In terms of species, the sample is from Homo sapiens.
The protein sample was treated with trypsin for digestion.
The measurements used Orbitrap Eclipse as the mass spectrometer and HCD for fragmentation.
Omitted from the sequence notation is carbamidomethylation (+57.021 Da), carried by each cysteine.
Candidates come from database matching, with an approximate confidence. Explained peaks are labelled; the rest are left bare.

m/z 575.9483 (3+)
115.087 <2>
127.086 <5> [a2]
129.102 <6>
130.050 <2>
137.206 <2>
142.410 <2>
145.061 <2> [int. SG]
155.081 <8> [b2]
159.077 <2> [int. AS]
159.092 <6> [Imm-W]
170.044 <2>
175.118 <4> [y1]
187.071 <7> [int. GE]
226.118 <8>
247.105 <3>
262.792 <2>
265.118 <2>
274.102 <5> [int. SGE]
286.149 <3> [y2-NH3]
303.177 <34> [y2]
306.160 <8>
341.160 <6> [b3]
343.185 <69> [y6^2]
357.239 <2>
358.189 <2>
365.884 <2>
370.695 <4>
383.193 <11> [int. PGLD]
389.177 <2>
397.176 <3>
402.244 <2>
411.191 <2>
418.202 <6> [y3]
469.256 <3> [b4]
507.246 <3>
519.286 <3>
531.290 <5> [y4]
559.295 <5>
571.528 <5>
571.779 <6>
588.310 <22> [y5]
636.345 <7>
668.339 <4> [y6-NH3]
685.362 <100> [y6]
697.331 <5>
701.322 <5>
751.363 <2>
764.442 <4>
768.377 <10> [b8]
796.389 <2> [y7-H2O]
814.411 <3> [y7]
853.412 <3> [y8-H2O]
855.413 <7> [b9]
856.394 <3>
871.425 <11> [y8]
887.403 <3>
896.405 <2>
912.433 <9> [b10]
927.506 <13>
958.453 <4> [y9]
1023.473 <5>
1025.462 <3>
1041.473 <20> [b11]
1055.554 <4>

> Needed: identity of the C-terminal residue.
Arginine (R).

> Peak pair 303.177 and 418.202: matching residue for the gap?
The observed gap, 115.025, agrees with the residue mass of aspartate (D), 115.027.

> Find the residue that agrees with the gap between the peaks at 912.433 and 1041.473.
The spacing of 129.040 matches glutamate (E), whose residue mass is 129.043.

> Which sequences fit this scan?
GPWKGGNASGEPGLDQR
Estimated confidence: almost certain, 99%
Other candidates: none found

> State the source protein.
Lysine-specific demethylase 3B (KDM3B, Q7LBC6), residues 322 to 338.

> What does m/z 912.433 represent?
Peak at m/z 912.433, assigned b10: the first 10 residues (GPWKGGNASG), charge 1+.